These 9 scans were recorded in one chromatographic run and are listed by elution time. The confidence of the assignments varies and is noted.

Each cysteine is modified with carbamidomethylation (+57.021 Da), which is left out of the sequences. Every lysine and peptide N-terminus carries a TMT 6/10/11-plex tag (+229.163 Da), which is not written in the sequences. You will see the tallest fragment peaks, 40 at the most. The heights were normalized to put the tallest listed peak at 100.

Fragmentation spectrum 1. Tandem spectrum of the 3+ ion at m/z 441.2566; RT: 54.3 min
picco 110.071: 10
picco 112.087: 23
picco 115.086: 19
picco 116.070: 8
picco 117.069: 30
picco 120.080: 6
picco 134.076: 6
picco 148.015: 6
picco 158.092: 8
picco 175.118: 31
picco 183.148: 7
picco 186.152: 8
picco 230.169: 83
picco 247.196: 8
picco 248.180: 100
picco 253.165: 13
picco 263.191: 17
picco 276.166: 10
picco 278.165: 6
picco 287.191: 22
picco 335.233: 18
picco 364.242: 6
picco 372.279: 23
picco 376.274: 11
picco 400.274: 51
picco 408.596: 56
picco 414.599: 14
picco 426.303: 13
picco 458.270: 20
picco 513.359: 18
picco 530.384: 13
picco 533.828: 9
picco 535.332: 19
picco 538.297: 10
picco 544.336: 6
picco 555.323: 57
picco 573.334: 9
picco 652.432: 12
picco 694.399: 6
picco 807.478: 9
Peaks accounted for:
immonium R-NH3	112.087
y1-NH3	158.092
y1	175.118
intact tag	230.169
y2	276.166
y5-H3PO4(2+)	278.165
b1	287.191
b4(2+)	335.233
a2	372.279
b2	400.274
precursor-H3PO4(3+)	408.596
y4-H3PO4	458.270
b3	513.359
y5-H3PO4	555.323
b4-NH3	652.432
Shortlist:
1) GILRPLS[Phospho]TR 0.90
2) GILRPLST[Phospho]R 0.10

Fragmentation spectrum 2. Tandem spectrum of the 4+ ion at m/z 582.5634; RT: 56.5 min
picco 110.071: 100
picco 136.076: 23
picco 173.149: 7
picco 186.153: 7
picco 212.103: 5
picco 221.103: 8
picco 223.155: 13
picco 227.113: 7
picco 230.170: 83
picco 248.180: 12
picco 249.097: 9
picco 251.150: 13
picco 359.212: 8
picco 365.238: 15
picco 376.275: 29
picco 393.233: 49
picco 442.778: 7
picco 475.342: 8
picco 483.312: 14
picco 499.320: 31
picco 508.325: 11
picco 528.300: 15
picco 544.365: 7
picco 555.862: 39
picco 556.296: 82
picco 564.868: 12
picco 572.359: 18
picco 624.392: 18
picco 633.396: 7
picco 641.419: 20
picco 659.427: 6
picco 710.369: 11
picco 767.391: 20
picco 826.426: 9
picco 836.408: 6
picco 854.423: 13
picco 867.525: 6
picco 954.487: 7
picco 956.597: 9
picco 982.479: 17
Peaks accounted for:
immonium H	110.071
immonium Y	136.076
PGG internal	212.103
HL-CO internal	223.155
intact tag	230.170
HL internal	251.150
a1	365.238
y1	376.275
b1	393.233
y6-H3PO4(2+)	442.778
y2	475.342
y7-H3PO4(2+)	499.320
a2	528.300
y3-H2O	544.365
y8-H3PO4(2+)	555.862
b2	556.296
y9-H3PO4(2+)	624.392
y4-H2O	641.419
y4	659.427
b4	710.369
b5	767.391
a6	826.426
b6-H2O	836.408
b6	854.423
a7	954.487
b7	982.479
Shortlist:
1) YYPGGSQHLIS[Phospho]RPSVK 0.75
2) YYPGGSQHLISRPS[Phospho]VK 0.20

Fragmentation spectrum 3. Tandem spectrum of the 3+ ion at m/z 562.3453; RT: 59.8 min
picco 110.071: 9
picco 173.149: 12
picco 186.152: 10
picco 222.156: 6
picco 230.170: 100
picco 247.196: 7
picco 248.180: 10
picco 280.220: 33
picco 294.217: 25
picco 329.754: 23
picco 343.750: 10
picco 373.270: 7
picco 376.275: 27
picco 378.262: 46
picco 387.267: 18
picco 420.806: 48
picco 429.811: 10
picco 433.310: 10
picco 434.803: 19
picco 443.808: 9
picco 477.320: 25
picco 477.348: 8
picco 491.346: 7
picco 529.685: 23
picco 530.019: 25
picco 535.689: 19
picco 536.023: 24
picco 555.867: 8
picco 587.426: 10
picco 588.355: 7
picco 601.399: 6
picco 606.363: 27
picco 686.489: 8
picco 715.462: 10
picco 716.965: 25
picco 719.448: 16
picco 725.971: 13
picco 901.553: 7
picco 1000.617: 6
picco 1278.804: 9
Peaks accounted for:
intact tag	230.170
b1(2+)	294.217
b2(2+)	343.750
y1	376.275
b3-H3PO4(2+)	378.262
b4-H3PO4(2+)	434.803
y2	477.320
b5-H3PO4(2+)	491.346
precursor-H3PO4(3+)	529.685
precursor-H3PO4(3+) isotope	530.019
b6-H3PO4(2+)	555.867
b1	587.426
y3-H2O	588.355
y3	606.363
b2	686.489
y4	719.448
y6-H3PO4	901.553
y7-H3PO4	1000.617
Shortlist:
1) KVS[Phospho]IIETK 0.99

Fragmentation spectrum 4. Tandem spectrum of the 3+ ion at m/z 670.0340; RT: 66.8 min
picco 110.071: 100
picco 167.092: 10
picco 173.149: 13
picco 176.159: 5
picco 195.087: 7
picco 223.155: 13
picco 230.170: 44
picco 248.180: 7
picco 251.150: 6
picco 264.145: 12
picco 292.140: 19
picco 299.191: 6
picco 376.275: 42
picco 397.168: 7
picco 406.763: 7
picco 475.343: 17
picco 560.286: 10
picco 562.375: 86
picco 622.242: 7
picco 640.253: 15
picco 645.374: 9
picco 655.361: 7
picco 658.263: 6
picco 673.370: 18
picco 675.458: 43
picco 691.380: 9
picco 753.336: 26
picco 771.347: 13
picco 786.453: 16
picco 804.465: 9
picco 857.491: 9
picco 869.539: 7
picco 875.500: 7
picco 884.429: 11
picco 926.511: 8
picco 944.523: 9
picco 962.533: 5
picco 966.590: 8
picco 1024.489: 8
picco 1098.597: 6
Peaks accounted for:
immonium H	110.071
GH-CO internal	167.092
GH internal	195.087
HI-CO internal	223.155
intact tag	230.170
HI internal	251.150
PGH internal	292.140
y1	376.275
b1	397.168
y5(2+)	406.763
y2	475.343
b4-H3PO4	560.286
y3	562.375
b4-H2O	640.253
b4	658.263
b5-H3PO4	673.370
y4	675.458
b5-H2O	753.336
b5	771.347
b6-H3PO4	786.453
b7-H3PO4	857.491
y6	869.539
b6	884.429
b8-H3PO4	944.523
y7	966.590
b8-H2O	1024.489
b10-H3PO4	1098.597
Shortlist:
1) S[Phospho]SSSLLASPGHISVK 0.95

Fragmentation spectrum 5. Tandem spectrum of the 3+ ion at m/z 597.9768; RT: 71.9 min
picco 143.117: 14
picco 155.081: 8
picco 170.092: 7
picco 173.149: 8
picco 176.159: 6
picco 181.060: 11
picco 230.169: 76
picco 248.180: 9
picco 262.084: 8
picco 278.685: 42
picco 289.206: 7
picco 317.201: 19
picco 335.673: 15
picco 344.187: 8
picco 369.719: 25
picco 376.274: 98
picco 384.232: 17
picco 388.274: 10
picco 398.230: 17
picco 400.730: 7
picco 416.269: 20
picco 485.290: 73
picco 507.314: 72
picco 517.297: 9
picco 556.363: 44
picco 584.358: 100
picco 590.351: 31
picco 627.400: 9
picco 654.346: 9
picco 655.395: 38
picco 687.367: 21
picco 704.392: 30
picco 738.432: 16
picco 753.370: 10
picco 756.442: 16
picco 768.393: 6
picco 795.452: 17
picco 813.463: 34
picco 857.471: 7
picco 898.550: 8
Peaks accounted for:
intact tag	230.169
NM[Oxidation] internal	262.084
a1	289.206
b1	317.201
y1	376.274
a2	388.274
b2	416.269
b3-H3PO4	485.290
y2	507.314
b4-H3PO4	584.358
y3-CH4SO	590.351
y3	654.346
b5-H3PO4	655.395
y4-CH4SO	704.392
b5	753.370
b6-H3PO4	756.442
y4	768.393
b7-H3PO4	813.463
Shortlist:
1) SVS[Phospho]VATGLNM[Oxidation]MK 0.99

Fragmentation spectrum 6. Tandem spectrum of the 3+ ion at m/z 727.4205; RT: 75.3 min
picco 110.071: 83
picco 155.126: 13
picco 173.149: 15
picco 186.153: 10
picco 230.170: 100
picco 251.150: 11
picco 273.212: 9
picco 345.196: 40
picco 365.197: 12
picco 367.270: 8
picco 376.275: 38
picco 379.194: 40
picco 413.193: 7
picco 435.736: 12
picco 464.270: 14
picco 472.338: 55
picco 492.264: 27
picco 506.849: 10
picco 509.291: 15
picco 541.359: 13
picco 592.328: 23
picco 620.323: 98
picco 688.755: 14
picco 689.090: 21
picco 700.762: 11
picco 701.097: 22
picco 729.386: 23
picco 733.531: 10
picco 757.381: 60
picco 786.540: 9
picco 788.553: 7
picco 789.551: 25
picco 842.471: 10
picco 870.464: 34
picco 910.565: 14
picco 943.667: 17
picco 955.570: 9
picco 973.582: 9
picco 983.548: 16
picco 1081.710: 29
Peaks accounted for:
immonium H	110.071
intact tag	230.170
HL internal	251.150
b1	345.196
y2(2+)	367.270
y1	376.275
b4(2+)	379.194
FQH internal	413.193
b5(2+)	435.736
a2	464.270
y4(2+)	472.338
b2	492.264
y5-H3PO4(2+)	506.849
a3	592.328
b3	620.323
a4	729.386
y2	733.531
b4	757.381
a5	842.471
b5	870.464
y4	943.667
b6	983.548
Shortlist:
1) DFQHLISS[Phospho]PLKK 0.95

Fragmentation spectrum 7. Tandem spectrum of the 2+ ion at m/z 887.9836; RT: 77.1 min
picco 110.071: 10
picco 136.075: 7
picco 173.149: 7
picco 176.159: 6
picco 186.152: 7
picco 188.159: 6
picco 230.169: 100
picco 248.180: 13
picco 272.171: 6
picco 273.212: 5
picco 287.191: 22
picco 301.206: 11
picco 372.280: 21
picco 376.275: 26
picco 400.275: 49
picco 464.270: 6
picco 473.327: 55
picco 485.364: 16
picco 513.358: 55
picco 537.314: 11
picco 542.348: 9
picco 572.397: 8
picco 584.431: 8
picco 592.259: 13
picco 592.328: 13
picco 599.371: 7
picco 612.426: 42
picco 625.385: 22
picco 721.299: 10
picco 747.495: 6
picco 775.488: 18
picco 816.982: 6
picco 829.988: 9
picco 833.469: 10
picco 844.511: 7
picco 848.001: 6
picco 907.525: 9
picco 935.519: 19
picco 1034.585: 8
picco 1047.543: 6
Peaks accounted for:
immonium Y	136.075
intact tag	230.169
b1	287.191
a2	372.280
y1	376.275
b2	400.275
y2	473.327
a3	485.364
b3	513.358
y3-H3PO4	542.348
a4	584.431
b4	612.426
a5	747.495
b5	775.488
a6	907.525
b6	935.519
b7	1034.585
Shortlist:
1) GLIVYCVTS[Phospho]PK 0.95

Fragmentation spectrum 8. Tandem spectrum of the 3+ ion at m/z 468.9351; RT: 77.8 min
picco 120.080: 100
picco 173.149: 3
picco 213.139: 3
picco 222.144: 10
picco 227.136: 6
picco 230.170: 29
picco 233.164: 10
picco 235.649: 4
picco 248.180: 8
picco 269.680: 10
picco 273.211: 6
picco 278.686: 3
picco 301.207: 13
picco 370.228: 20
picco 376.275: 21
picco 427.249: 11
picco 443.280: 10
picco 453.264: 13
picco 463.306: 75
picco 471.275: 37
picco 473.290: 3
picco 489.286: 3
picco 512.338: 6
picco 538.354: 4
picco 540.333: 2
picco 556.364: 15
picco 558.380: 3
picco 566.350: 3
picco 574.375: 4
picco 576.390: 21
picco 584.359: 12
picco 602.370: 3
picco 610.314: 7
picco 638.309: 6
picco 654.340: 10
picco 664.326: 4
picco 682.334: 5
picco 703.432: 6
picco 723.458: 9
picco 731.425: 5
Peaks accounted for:
immonium F	120.080
intact tag	230.170
a1	273.211
b1	301.207
b2-H3PO4	370.228
y1	376.275
y2	463.306
b3-H3PO4	471.275
y3-H2O	558.380
y3	576.390
b4-H3PO4	584.359
a4	654.340
b4-H2O	664.326
b4	682.334
y4	723.458
b5-H3PO4	731.425
Shortlist:
1) AS[Phospho]TIFLSK 0.95

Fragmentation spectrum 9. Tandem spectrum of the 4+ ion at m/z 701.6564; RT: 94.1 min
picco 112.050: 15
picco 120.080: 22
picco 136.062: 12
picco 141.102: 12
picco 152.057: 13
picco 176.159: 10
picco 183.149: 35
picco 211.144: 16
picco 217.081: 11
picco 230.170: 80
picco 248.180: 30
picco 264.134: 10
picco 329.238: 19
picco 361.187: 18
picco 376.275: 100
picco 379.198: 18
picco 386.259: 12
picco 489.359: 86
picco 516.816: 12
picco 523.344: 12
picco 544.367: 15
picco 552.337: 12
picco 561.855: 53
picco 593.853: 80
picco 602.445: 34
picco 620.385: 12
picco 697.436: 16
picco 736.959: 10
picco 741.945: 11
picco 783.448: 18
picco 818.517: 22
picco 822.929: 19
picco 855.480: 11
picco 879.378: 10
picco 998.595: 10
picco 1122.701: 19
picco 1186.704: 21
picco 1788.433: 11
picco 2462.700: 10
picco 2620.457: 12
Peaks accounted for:
PL-CO internal	183.149
PL internal	211.144
SE internal	217.081
intact tag	230.170
y1	376.275
PPPS internal	379.198
y2	489.359
b5(2+)	516.816
b6(2+)	552.337
b7-H3PO4(2+)	593.853
y3	602.445
y5	818.517
b11-H2O(2+)	822.929
b7-H3PO4	1186.704
Shortlist:
1) M[Oxidation]LGQKAT[Phospho]PPPSPLLSELLK 0.85

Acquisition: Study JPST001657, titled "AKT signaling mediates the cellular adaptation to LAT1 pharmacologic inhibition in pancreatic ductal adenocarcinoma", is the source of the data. The sample originates from Homo sapiens. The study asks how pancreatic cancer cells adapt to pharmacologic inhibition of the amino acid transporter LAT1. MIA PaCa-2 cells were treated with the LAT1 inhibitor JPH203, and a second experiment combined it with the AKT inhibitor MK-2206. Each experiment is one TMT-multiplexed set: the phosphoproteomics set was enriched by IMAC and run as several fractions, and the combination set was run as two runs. Digested with trypsin. Instrument | Q Exactive.